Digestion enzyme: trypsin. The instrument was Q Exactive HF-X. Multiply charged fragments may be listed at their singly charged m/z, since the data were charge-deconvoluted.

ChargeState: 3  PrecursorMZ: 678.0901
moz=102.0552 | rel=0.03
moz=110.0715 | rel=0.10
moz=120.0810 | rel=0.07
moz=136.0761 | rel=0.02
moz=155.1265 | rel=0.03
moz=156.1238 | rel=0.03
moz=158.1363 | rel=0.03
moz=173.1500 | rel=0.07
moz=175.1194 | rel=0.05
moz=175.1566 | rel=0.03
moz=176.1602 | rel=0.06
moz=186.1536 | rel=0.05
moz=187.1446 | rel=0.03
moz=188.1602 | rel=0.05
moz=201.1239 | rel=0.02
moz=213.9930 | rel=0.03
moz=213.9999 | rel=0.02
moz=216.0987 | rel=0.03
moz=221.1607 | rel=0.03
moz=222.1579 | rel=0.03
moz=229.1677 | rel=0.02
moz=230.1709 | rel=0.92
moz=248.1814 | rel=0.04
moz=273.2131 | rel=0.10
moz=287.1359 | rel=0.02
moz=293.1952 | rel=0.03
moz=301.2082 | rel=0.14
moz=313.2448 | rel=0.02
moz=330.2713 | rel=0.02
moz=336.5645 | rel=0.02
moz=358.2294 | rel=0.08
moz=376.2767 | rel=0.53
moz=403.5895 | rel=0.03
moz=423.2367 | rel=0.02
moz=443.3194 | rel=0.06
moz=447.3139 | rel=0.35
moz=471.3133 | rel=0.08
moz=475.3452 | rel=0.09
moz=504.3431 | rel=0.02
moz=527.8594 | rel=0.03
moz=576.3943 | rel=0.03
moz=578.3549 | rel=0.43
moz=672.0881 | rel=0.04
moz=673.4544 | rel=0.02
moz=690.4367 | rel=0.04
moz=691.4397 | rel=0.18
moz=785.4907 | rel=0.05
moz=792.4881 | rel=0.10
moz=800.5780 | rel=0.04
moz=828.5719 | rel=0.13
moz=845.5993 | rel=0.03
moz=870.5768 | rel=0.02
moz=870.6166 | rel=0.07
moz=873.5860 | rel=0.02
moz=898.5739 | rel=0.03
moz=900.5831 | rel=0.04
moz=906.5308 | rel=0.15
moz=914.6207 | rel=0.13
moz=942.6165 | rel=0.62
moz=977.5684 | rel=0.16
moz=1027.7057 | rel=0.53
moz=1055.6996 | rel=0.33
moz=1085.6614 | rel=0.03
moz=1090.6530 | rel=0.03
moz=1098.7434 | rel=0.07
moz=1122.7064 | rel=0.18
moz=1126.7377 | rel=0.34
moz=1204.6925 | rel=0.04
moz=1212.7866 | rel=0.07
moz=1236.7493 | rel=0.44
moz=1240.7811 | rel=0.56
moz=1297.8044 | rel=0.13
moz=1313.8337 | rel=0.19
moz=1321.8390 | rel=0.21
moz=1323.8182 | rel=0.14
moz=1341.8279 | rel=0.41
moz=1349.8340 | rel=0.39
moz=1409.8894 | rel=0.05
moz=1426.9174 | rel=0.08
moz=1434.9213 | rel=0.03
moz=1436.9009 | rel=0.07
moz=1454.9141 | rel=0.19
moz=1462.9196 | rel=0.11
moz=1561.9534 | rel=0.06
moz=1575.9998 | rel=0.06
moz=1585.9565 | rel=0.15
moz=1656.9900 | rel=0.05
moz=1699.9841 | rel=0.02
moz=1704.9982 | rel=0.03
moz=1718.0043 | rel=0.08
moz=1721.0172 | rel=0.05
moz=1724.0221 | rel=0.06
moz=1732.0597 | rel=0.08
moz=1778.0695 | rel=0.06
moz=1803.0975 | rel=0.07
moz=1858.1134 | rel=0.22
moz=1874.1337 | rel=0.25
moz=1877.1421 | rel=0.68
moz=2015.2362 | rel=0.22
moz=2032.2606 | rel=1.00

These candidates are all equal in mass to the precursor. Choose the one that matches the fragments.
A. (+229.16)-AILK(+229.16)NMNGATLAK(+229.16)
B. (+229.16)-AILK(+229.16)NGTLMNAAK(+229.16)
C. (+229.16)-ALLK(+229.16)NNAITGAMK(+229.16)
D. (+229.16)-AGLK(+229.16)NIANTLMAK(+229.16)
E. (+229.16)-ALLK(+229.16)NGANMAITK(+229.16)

Choose D, (+229.16)-AGLK(+229.16)NIANTLMAK(+229.16). Series b and y, matched ions: 6 for A, 8 for B, 6 for C, 23 for D and 10 for E.

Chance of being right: 0.99
Ions assigned: 2032.26 [prec]; 230.17 [whole tag]; 942.62 [b5]; 1240.78 [b8]; 376.28 [y1]; 1027.71 [a6]; 578.35 [y3]; 1341.83 [b9]; 447.31 [y2]; 1126.74 [b7]; 1055.70 [b6]; 1313.83 [a9]; 1454.91 [b10]; 691.44 [y4]; 977.57 [y7]; 906.53 [y6]; 1585.96 [b11]; 301.21 [b1]; 1323.82 [b9-H2O]; 914.62 [a5]; 828.57 [b4]; 792.49 [y5]; 273.21 [a1]; 358.23 [b2]; 471.31 [b3]; 1426.92 [a10]; 1732.06 [y12]; 1212.79 [a8]; 1098.74 [a7]; 1436.90 [b10-H2O]; 1561.95 [y10]; 443.32 [a3]; 1656.99 [b12]; 672.09 [prec-H2O+++]; 1204.69 [y9]; 800.58 [a4]; 1090.65 [y8]; 216.10 [int. NT]; 287.14 [int. ANT]